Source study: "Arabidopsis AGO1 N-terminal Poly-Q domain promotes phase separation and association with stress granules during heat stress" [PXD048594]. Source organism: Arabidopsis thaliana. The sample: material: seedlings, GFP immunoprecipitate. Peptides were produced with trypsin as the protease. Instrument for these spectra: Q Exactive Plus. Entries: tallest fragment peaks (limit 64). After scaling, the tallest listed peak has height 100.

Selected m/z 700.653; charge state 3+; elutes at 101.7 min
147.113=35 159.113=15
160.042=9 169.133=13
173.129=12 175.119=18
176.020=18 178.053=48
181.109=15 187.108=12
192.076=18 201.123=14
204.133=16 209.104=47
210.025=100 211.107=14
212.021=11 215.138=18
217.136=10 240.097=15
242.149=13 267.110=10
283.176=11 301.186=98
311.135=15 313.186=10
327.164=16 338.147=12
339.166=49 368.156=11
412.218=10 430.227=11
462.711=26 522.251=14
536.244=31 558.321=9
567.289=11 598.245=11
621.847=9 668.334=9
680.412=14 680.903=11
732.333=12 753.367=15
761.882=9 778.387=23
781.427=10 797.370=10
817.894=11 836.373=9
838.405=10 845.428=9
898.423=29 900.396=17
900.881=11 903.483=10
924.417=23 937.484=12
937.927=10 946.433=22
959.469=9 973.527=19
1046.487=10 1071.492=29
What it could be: {"AHEARETEFMTETHEPGK": "99%"}
Modified residues: none; Molecular formula: C88H134N26O32S; Calculated monoisotopic mass: 2098.9378 Da; Explained intensity: 42%; Bond coverage: 12 of 17; Species: Arabidopsis thaliana; Stretches of unproven order: A1-H2, A4-E8
Ion assignments: [(147.113, "y(1)"), (204.133, "y(2)"), (301.186, "y(3)"), (430.227, "y(4)"), (567.289, "y(5)"), (668.334, "y(6)"), (797.370, "y(7)"), (898.423, "y(8)"), (946.433, "y(16)²⁺"), (209.104, "b(2)"), (338.147, "b(3)"), (924.417, "b(8)"), (462.711, "b(8)²⁺"), (1071.492, "b(9)"), (536.244, "b(9)²⁺"), (900.396, "b(15)²⁺"), (187.108, "y(2)-NH3"), (283.176, "y(3)-H2O"), (412.218, "y(4)-H2O"), (937.927, "y(16)-NH3²⁺"), (181.109, "a(2)"), (368.156, "int ETH")]